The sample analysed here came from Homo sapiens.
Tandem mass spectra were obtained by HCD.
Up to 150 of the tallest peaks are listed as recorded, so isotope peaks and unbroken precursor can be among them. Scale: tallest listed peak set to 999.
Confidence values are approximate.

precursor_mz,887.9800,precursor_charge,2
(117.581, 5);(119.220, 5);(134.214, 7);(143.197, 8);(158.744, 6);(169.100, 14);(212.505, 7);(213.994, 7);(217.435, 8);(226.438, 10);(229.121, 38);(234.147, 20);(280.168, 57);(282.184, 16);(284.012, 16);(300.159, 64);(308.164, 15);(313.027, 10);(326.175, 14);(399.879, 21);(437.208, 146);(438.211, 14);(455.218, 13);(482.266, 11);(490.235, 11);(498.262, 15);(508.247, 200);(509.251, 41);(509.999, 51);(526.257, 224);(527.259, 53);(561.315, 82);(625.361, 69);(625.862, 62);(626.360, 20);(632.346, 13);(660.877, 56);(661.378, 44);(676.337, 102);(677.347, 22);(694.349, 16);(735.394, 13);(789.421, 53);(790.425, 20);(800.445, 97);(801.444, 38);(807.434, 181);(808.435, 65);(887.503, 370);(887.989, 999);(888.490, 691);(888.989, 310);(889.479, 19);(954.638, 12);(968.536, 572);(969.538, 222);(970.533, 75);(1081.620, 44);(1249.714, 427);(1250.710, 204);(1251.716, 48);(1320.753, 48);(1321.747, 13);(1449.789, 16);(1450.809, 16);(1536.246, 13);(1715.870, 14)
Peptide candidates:
#1 EPVEAPALPAPAAPMVSK, near certain, 99%
Precursor mass error: +6.7 ppm | From protein: Bromodomain-containing protein 3 (BRD3, Q15059) | Measured neutral mass: 1773.945 Da
Ion assignments:
m/z 169.100: internal-AP
m/z 229.121: internal-VE
m/z 234.147: y2
m/z 282.184: internal-PAL
m/z 300.159: internal-VEA
m/z 308.164: b3-H2O
m/z 326.175: b3
m/z 437.208: b4-H2O
m/z 438.211: b4-H2O M+1
m/z 455.218: b4
m/z 498.262: a5
m/z 508.247: b5-H2O
m/z 509.251: b5-H2O M+1
m/z 526.257: b5
m/z 527.259: b5 M+1
m/z 561.315: y5
m/z 625.361: y13 2+
m/z 625.862: y13 2+ M+1
m/z 626.360: y13 2+ M+2
m/z 632.346: y6
m/z 660.877: y14 2+
m/z 661.378: y14 2+ M+1
m/z 676.337: b7-H2O
m/z 694.349: b7
m/z 789.421: b8-H2O
m/z 790.425: b8-H2O M+1
m/z 800.445: y8
m/z 801.444: y8 M+1
m/z 807.434: b8
m/z 808.435: b8 M+1
m/z 887.989: precursor 2+
m/z 888.490: precursor 2+ M+1
m/z 888.989: precursor 2+ M+2
m/z 968.536: y10
m/z 969.538: y10 M+1
m/z 1081.620: y11
m/z 1249.714: y13
m/z 1250.710: y13 M+1
m/z 1251.716: y13 M+2
m/z 1320.753: y14
m/z 1321.747: y14 M+1
m/z 1449.789: y15